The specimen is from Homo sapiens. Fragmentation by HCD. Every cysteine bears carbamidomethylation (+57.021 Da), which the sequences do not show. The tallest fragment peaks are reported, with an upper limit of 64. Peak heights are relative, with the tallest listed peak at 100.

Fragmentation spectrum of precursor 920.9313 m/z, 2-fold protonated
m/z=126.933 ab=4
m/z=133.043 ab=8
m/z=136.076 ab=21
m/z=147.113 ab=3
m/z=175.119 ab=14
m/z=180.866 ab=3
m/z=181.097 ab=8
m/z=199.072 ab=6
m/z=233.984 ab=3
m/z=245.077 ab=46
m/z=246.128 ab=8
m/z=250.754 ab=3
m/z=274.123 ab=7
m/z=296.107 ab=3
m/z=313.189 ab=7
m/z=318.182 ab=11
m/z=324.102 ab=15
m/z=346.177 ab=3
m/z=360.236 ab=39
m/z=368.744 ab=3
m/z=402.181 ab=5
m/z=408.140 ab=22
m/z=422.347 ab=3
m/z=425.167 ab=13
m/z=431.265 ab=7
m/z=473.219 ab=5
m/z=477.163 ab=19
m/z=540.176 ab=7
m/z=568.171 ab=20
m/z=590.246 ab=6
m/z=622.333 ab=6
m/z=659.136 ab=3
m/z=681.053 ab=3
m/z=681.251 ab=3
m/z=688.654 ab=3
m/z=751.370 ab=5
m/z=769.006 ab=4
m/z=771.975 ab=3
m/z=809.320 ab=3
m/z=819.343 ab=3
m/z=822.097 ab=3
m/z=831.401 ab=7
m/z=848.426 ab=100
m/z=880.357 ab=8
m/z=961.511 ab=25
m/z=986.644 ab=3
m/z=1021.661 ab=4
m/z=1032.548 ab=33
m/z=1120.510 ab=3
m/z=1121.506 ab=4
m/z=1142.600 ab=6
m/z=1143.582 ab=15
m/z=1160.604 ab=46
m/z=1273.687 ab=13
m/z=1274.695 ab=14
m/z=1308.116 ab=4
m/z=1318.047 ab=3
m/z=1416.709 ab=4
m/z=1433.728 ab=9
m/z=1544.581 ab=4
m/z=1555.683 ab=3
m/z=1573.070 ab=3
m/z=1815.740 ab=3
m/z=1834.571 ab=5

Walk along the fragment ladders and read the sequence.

Given a precursor m/z of 920.9313 and a charge of 2+, the neutral mass equals 1839.848 Da.

y series, read from the C-terminus, starting from water plus a proton (19.018):
y1 175.119: +156.101 = R
y3 360.236: +185.117 = a gap consistent with G + K
y5 622.333: +262.097 = a gap consistent with D + F, or M + M
y6 751.370: +129.037 = E
y7 848.426: +97.056 = P
y8 961.511: +113.085 = L/I
y9 1032.548: +71.037 = A
y10 1160.604: +128.056 = Q
y11 1273.687: +113.083 = L/I
y12 1433.728: +160.041 = C(+57.02)
Delta mass, final y ion to intact peptide (MH+): 407.13 = unidentified residues

b-ion ladder, read starting at the N-terminus, from a single proton (1.007):
b2 245.077: +244.070 = a gap consistent with D + E, or M(+15.99) + P
b3 408.140: +163.063 = Y
b4 568.171: +160.031 = C(+57.02)
b5 681.251: +113.080 = L/I
b6 809.320: +128.069 = Q
b7 880.357: +71.037 = A

From these steps alone: <gap 244.070>YCLQALPE<gap 262.097><gap 185.117>R. I and L are not distinguished.

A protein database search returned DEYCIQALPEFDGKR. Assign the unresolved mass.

The gap of 244.070 is DE, calculated 244.070.
The gap of 262.097 is FD, calculated 262.095.
The gap of 185.117 is GK, calculated 185.116.
Whole peptide: calculated 1839.846 Da, measured 1839.848.

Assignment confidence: near certain
Interpreted peaks: 133.043 Imm-C(cam), 136.076 Imm-Y, 175.119 y1, 245.077 b2, 246.128 internal CI-CO, 274.123 internal CI, 296.107 internal YC-CO, 313.189 internal IQA, 324.102 internal YC, 360.236 y3, 402.181 internal CIQ, 408.140 b3, 473.219 internal CIQA, 540.176 a4, 568.171 b4, 622.333 y5, 681.251 b5, 751.370 y6, 809.320 b6, 831.401 y7-NH3, 848.426 y7, 880.357 b7, 961.511 y8, 1032.548 y9, 1142.600 y10-H2O, 1143.582 y10-NH3, 1160.604 y10, 1273.687 y11, 1274.695 y11 13C, 1416.709 y12-NH3, 1433.728 y12